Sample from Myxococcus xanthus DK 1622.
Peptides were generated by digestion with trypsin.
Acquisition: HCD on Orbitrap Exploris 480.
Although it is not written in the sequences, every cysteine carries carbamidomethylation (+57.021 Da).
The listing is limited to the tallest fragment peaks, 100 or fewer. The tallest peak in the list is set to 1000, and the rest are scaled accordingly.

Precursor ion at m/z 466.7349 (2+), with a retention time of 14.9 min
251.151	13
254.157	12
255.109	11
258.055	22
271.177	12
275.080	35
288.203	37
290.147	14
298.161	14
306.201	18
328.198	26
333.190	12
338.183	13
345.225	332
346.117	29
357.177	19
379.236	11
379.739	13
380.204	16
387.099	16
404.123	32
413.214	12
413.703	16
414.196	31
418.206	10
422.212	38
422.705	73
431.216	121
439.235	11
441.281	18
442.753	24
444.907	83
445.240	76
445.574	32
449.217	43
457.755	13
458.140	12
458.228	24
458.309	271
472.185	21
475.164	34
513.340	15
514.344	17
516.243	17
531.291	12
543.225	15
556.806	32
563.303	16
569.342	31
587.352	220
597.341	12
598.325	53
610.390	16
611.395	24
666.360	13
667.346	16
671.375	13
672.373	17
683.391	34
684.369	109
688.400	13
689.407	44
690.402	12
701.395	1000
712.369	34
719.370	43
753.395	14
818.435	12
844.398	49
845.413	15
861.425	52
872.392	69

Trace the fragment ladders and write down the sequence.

The neutral mass is 931.455 Da for the 2+ precursor at m/z 466.7349.

y series | from C-terminus | start H2O + H+ (19.018):
y2 288.203: +269.185 = a gap that may be L/I + R (this step gives no order)
y3 345.225: +57.022 = G
y4 458.309: +113.084 = L/I
y5 587.352: +129.043 = E
y6 701.395: +114.043 = N
y7 861.425: +160.030 = C(+57.02)
MH+ minus the last y ion: 71.04 = A

Reading the b ions from the N-terminus, with a proton (1.007) as the start:
b ion 346.117: +345.110 = an unread stretch
b ion 475.164: +129.047 = E

So far the sequence reads ACNELG<269.185>, with masses in place of the unread parts. Each L may be isoleucine.

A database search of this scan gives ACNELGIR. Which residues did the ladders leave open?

269.185 = IR (calculated 269.185)
Peptide mass: 931.455 Da (calculated).

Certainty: 99%
Peak assignments: y(2) = 288.203, y(3) = 345.225, y(4) = 458.309, y(5) = 587.352, y(6) = 701.395, y(7) = 861.425, y(7)^2 = 431.216, b(3) = 346.117, b(4) = 475.164, y(2)-NH3 = 271.177, y(3)-NH3 = 328.198, y(4)-NH3 = 441.281, y(5)-H2O = 569.342, y(6)-H2O = 683.391, y(6)-NH3 = 684.369, y(7)-NH3 = 844.398, y(7)-H2O^2 = 422.212, y(7)-NH3^2 = 422.705, int CN = 275.080, int NEL = 357.177, int CNE = 404.123, int NELG = 414.196